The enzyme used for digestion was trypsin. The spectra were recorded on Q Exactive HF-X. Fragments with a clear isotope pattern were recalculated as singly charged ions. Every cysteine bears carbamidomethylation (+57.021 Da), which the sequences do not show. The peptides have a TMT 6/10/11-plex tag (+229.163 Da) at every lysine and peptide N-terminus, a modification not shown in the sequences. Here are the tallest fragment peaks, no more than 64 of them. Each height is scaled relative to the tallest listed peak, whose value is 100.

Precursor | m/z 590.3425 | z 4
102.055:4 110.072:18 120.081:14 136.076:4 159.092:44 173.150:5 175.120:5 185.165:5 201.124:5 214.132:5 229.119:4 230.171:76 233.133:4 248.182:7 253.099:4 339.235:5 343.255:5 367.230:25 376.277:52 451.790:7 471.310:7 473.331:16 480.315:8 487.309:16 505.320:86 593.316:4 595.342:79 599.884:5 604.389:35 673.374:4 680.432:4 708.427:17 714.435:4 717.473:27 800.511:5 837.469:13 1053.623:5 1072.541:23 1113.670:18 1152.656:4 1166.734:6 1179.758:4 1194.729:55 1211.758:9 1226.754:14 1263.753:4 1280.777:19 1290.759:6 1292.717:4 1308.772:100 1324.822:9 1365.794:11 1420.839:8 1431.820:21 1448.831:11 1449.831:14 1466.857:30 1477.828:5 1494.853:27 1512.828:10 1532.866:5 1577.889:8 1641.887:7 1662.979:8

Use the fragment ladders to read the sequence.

A neutral mass of 2357.341 Da follows from the precursor at m/z 590.3425 with charge 4+.

y series, C-terminal end first, starting from the mass of water plus a proton (19.018):
y1 376.277: +357.259 = K(+229.16)
y2 505.320: +129.043 = E
y3 604.389: +99.069 = V
y4 717.473: +113.084 = L/I
Delta (MH+ - last y): 1640.88 = a gap that this step does not resolve

b series, N-terminal end first, starting from the mass of a proton (1.007):
b1 367.230: +366.223 = H with the terminal +229.16
b2 480.315: +113.085 = L/I
b3 595.342: +115.027 = D
b4 708.427: +113.085 = L/I
b5 837.469: +129.042 = E
b6 1194.729: +357.260 = K(+229.16)
b7 1308.772: +114.043 = N
b8 1494.853: +186.081 = W
b9 1641.887: +147.034 = M(+15.99)

The peptide comes out as HLDLEKNWM[Oxidation]LVEK, calculated mass 2357.339 Da. These steps cannot tell L from I.

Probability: 99%
Labelled peaks: 376.277: y1; 505.320: y2; 604.389: y3; 717.473: y4; 367.230: b1; 480.315: b2; 595.342: b3; 708.427: b4; 837.469: b5; 1194.729: b6; 1308.772: b7; 1494.853: b8; 1641.887: b9; 487.309: y2-H2O; 800.511: y5-CH4SO; 1290.759: b7-H2O; 1477.828: b8-NH3; 1577.889: b9-CH4SO; 339.235: a1; 680.432: a4; 1166.734: a6; 1280.777: a7; 1466.857: a8; 201.124: LD-CO internal; 229.119: LD internal; 714.435: LEKN internal; 102.055: imm E; 110.072: imm H; 159.092: imm W; 230.171: intact tag